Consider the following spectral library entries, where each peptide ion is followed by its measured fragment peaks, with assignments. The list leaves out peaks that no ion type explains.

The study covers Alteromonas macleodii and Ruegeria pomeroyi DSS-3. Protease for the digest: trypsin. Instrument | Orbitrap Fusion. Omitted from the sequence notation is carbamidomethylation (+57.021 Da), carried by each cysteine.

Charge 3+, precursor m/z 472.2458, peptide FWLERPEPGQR
m/z 158.093 (36) y1-NH3 | m/z 159.091 (207) imm W | m/z 175.119 (215) y1 | m/z 215.139 (61) internal LE-CO | m/z 227.103 (44) internal PE | m/z 243.133 (42) internal LE |
m/z 272.175 (117) internal WL-CO | m/z 283.140 (43) internal PGQ | m/z 286.150 (34) y2-NH3 | m/z 300.170 (32) internal WL | m/z 306.160 (283) a2 | m/z 334.154 (99) b2 |
m/z 399.235 (91) internal LER | m/z 411.714 (32) y7-NH3 2+ | m/z 420.228 (137) y7 2+ | m/z 440.225 (65) y4-NH3 | m/z 457.251 (361) y4 | m/z 484.749 (154) y8 2+ |
m/z 532.781 (38) y9-NH3 2+ | m/z 541.291 (999) y9 2+ | m/z 585.310 (35) internal WLER | m/z 625.330 (138) y10-H2O 2+ | m/z 634.330 (408) y10 2+ | m/z 683.346 (260) y6 |
m/z 822.418 (31) y7-NH3 | m/z 951.462 (45) y8-NH3
Match confidence: 99%

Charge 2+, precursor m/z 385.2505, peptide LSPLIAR
m/z 157.133 (304) internal IA-CO | m/z 158.092 (93) y1-NH3 | m/z 173.128 (430) a2 | m/z 175.119 (544) y1 | m/z 183.149 (668) internal PL-CO | m/z 185.128 (190) internal IA |
m/z 201.123 (228) b2 | m/z 211.144 (404) internal PL | m/z 229.130 (97) y2-NH3 | m/z 246.156 (183) y2 | m/z 285.192 (717) y5 2+ | m/z 324.230 (70) internal PLI |
m/z 342.212 (63) y3-NH3 | m/z 359.240 (953) y3 | m/z 472.324 (878) y4 | m/z 552.351 (62) y5-NH3 | m/z 569.376 (999) y5 | m/z 656.408 (160) y6
Match confidence: 99%

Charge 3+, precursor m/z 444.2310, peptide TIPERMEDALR
m/z 157.134 (36) internal AL-CO | m/z 158.092 (59) y1-NH3 | m/z 175.119 (296) y1 | m/z 185.128 (22) internal AL | m/z 187.144 (999) a2 | m/z 199.108 (54) internal PE-CO |
m/z 215.139 (93) b2 | m/z 227.102 (35) internal PE | m/z 271.176 (30) y2-NH3 | m/z 288.203 (28) y2 | m/z 359.240 (286) y3 | m/z 372.853 (121) y9 3+ |
m/z 383.203 (36) internal PER | m/z 474.267 (57) y4 | m/z 510.251 (164) y8 2+ | m/z 549.770 (18) y9-H2O 2+ | m/z 550.264 (91) y9-NH3 2+ | m/z 558.777 (915) y9 2+ |
m/z 603.314 (34) y5 | m/z 643.282 (30) internal PERME | m/z 734.349 (68) y6 | m/z 758.312 (213) internal PERMED | m/z 873.425 (25) y7-NH3 | m/z 1002.467 (40) y8-NH3
Match confidence: 99%

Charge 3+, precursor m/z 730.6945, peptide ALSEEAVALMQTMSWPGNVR
m/z 157.133 (362) a2 | m/z 159.091 (352) imm W | m/z 171.112 (86) internal AV | m/z 173.128 (77) internal LS-CO | m/z 175.119 (246) y1 | m/z 185.128 (226) b2 |
m/z 189.087 (51) internal SE-CO | m/z 201.087 (110) internal EA | m/z 201.123 (107) internal LS | m/z 217.081 (126) internal SE | m/z 219.080 (67) internal MS | m/z 242.150 (68) internal AVA |
m/z 254.150 (67) b3-H2O | m/z 260.107 (90) internal MQ | m/z 269.124 (73) internal PGN | m/z 271.655 (106) y5 2+ | m/z 272.160 (115) b3 | m/z 300.155 (55) internal EAV |
m/z 346.123 (75) internal SEE | m/z 383.191 (51) b4-H2O | m/z 417.159 (96) internal SEEA | m/z 445.251 (85) y4 | m/z 525.276 (109) y5-NH3 | m/z 542.305 (999) y5 |
m/z 601.284 (71) b6 | m/z 700.351 (108) b7 | m/z 728.382 (264) y6 | m/z 753.382 (54) b8-H2O | m/z 771.384 (143) b8 | m/z 815.415 (504) y7 |
m/z 866.454 (51) b9-H2O | m/z 884.475 (84) b9 | m/z 946.458 (221) y8 | m/z 1047.507 (228) y9 | m/z 1175.572 (108) y10 | m/z 1306.613 (71) y11
Match confidence: 99%

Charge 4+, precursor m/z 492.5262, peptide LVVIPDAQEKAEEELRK
m/z 171.149 (51) internal VV-CO | m/z 185.091 (49) internal PD-CO | m/z 185.165 (999) a2 | m/z 199.144 (62) internal VV | m/z 213.087 (126) internal PD | m/z 213.160 (380) b2 |
m/z 284.123 (81) internal PDA | m/z 312.228 (63) b3 | m/z 412.183 (58) internal PDAQ | m/z 416.299 (76) y3 | m/z 514.931 (345) y13 3+ | m/z 541.226 (52) internal PDAQE |
m/z 545.342 (41) y4 | m/z 621.824 (45) y10-NH3 2+ | m/z 665.851 (232) y11 2+ | m/z 674.379 (54) y5 | m/z 714.854 (38) y12-NH3 2+ | m/z 723.364 (187) y12 2+ |
m/z 763.383 (63) y13-NH3 2+ | m/z 771.890 (441) y13 2+ | m/z 803.422 (96) y6 | m/z 874.462 (176) y7 | m/z 1002.552 (66) y8 | m/z 1131.591 (57) y9
Match confidence: 99%